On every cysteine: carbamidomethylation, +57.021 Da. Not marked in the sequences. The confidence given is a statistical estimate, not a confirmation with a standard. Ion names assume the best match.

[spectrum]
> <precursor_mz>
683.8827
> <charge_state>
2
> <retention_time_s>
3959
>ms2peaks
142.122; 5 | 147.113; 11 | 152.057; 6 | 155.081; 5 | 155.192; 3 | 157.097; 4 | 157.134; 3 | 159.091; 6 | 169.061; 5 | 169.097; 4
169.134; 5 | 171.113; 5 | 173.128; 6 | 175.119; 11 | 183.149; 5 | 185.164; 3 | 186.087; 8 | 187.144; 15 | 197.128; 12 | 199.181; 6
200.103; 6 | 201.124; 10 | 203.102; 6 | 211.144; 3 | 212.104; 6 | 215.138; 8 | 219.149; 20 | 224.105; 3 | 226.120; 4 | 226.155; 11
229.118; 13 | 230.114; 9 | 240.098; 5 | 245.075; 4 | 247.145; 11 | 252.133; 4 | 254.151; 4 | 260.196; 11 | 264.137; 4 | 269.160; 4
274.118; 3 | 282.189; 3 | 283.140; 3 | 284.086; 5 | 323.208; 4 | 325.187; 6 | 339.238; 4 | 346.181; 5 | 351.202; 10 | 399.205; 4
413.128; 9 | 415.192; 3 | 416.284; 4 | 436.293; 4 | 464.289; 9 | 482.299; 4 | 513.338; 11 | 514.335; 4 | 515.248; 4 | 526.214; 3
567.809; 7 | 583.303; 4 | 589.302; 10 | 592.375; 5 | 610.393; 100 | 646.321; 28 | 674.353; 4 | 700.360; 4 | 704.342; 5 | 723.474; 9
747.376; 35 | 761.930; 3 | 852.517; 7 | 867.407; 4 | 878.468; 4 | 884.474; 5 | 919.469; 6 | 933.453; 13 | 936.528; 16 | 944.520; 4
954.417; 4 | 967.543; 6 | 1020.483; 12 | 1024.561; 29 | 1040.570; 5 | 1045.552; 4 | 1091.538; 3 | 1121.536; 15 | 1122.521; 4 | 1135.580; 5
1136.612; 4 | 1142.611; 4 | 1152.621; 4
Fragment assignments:
y1	147.11
a2	187.14
b2-H2O	197.13
b2	215.14
internal-PPG	252.13
internal-PGV	254.15
y2	260.20
b3-H2O	325.19
internal-PPGV	351.20
y4	416.28
internal-PPGVI	464.29
y5	513.34
b5	515.25
y11-H2O²⁺	567.81
y6	610.39
y7	723.47
y8	852.52
y9	967.54
y10	1024.56
y11	1152.62
Match: LTQGDELPPGVIK
Confidence: almost certain, 99%
Modified residues: none
Calculated mass: 1365.7504 Da
Precursor error: +0.3 ppm
Explained intensity: 36%
Bond coverage: 10 of 12
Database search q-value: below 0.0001
Protein: DNA-directed RNA polymerase subunit beta (rpoB, Q1LI20)
Protein positions: 1055-1067
Probably co-isolated: VFTSWTGGGAAASR (2+), giving y1 175.12, b2 247.15, y7 589.30, y8 646.32, y9 747.38, y10 933.45, y11 1020.48, y12 1121.54

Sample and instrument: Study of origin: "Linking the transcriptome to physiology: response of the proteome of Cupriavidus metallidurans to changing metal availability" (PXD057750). The sample material stems from Cupriavidus metallidurans CH34. The sample: medium: Tris-buffered mineral salt medium with sodium gluconate. Proteins were subjected to digestion with trypsin. Fragmentation was carried out by HCD, with Orbitrap Exploris 480 as the instrument.